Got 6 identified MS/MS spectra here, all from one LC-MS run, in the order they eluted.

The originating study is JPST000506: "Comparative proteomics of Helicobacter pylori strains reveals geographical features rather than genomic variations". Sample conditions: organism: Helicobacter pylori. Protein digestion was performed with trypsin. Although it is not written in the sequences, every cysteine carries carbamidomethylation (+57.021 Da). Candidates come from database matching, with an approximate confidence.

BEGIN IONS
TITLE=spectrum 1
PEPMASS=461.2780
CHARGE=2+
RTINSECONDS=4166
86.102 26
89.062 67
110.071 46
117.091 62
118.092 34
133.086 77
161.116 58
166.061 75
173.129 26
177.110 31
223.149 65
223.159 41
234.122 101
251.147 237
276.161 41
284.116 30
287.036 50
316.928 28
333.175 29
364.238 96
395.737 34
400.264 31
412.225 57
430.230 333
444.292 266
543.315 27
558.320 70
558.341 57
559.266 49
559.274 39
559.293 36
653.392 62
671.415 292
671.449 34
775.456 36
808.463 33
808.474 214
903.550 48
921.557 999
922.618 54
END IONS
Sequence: LHLKPGEK
Assignment confidence: 0.99
Theoretical neutral mass: 920.5444 Da | Share of listed intensity explained: 60%
Peak identities: 110.07 [imm H], 223.16 [a2], 251.15 [b2], 276.16 [y2], 333.18 [y3], 364.24 [b3], 395.74 [y7-H2O++], 412.23 [y4-H2O], 430.23 [y4], 558.32 [y5], 653.39 [y6-H2O], 671.42 [y6], 775.46 [b7], 808.46 [y7], 921.56 [precursor]

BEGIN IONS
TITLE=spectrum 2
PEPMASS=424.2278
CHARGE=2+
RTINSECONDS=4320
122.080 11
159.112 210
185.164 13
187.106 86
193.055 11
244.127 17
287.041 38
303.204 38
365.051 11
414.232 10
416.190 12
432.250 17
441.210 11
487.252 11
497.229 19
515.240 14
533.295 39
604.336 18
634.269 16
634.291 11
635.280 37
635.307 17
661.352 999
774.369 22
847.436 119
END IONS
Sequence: SVGATEGVK
Assignment confidence: 0.99
Theoretical neutral mass: 846.4447 Da | Share of listed intensity explained: 79% | Protein: Small ribosomal subunit protein uS11 (rpsK, Q9ZJT3) | Residues: 100-108 | Organism: Helicobacter pylori
Peak identities: 159.11 [a2], 187.11 [b2], 244.13 [b3], 303.20 [y3], 414.23 [y4-H2O], 432.25 [y4], 533.30 [y5], 604.34 [y6], 661.35 [y7]

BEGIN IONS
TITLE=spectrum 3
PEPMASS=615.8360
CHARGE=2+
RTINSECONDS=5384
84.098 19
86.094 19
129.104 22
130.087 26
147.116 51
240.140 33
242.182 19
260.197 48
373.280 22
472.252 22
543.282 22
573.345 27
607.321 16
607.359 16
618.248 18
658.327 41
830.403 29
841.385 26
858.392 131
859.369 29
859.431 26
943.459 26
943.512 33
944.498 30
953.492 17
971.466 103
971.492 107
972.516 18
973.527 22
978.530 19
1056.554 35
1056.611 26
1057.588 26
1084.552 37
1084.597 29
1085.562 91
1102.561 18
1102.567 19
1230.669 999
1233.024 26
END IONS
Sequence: KEERDAEILK
Assignment confidence: 0.99
Theoretical neutral mass: 1229.6616 Da | Share of listed intensity explained: 79% | Protein: Fumarate reductase flavoprotein subunit (frdA, O06913) | Residues: 636-645 | Organism: Helicobacter pylori
Peak identities: 86.09 [imm L/I], 129.10 [y1-H2O], 130.09 [y1-NH3], 147.12 [y1], 240.14 [b2-H2O], 242.18 [y2-H2O], 260.20 [y2], 373.28 [y3], 543.28 [b4], 573.35 [y5], 607.32 [precursor-NH3++], 658.33 [b5], 830.40 [a7], 841.39 [b7-NH3], 858.39 [b7], 953.49 [b8-H2O], 971.49 [b8], 973.53 [y8], 1056.55 [a9], 1084.55 [b9], 1085.56 [y9-NH3], 1102.57 [y9], 1230.67 [precursor]

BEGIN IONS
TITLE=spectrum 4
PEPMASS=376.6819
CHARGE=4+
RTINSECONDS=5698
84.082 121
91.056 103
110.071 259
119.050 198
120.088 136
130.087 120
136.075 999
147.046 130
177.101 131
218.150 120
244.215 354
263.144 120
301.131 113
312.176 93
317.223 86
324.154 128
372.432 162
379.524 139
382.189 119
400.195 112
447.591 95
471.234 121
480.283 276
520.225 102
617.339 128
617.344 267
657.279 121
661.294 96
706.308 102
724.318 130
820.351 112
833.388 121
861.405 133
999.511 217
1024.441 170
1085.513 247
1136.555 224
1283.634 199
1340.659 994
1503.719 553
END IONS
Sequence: YGFHGTSHHYVAK
Assignment confidence: 0.99
Theoretical neutral mass: 1502.7055 Da | Share of listed intensity explained: 64% | Protein: Acetate kinase (ackA, Q9ZKU5) | Residues: 178-190 | Organism: Helicobacter pylori
Peak identities: 84.08 [imm K-NH3], 110.07 [imm H], 130.09 [y1-NH3], 136.08 [imm Y], 218.15 [y2], 263.14 [int YV], 301.13 [int HY], 317.22 [y3], 372.43 [precursor-NH3++++], 379.52 [y10+++], 400.20 [int HYV], 471.23 [int HYVA], 480.28 [y4], 617.34 [y5], 999.51 [y9], 1024.44 [b9], 1136.56 [y10], 1283.63 [y11], 1340.66 [y12], 1503.72 [precursor]

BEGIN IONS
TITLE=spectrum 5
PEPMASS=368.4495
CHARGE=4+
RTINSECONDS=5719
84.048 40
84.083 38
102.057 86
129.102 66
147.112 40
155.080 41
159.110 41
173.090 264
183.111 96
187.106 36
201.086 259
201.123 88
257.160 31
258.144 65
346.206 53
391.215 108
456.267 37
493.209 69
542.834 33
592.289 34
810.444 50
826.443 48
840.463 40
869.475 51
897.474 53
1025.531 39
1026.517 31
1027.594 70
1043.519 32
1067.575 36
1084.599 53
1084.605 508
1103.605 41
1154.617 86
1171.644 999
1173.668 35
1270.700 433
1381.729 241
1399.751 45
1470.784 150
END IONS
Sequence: AEVSGGGRKPWAQK
Assignment confidence: 0.99
Theoretical neutral mass: 1469.7739 Da | Share of listed intensity explained: 70% | Protein: Large ribosomal subunit protein uL4 (rplD, P56032) | Residues: 53-66 | Organism: Helicobacter pylori
Peak identities: 84.08 [imm K-NH3], 102.06 [imm E], 129.10 [y1-H2O], 147.11 [y1], 159.11 [int VS-CO], 173.09 [a2], 187.11 [int VS], 201.09 [b2], 257.16 [y2-H2O], 258.14 [y2-NH3], 346.21 [y3], 391.22 [y11+++], 1027.59 [y9], 1067.58 [y10-NH3], 1084.60 [y10], 1154.62 [y11-NH3], 1171.64 [y11], 1270.70 [y12], 1381.73 [y13-H2O], 1399.75 [y13], 1470.78 [precursor]

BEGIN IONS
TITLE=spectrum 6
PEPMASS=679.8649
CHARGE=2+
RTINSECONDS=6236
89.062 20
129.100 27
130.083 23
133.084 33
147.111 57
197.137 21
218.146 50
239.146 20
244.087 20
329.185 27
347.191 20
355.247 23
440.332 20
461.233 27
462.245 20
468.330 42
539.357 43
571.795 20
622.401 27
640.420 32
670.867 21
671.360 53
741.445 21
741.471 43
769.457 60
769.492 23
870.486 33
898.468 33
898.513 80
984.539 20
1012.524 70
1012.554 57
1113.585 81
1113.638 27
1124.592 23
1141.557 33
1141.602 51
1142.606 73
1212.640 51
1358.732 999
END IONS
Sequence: RVVIATEENEAK
Assignment confidence: 0.99
Theoretical neutral mass: 1357.7201 Da | Share of listed intensity explained: 82%
Peak identities: 129.10 [y1-H2O], 130.08 [y1-NH3], 147.11 [y1], 218.15 [y2], 239.15 [b2-NH3], 329.19 [y3-H2O], 347.19 [y3], 355.25 [b3], 440.33 [a4], 461.23 [y4], 468.33 [b4], 539.36 [b5], 622.40 [b6-H2O], 640.42 [b6], 670.87 [precursor-H2O++], 671.36 [precursor-NH3++], 741.47 [a7], 769.46 [b7], 898.51 [b8], 984.54 [a9], 1012.55 [b9], 1113.59 [a10], 1124.59 [b10-NH3], 1141.60 [b10], 1212.64 [b11], 1358.73 [precursor]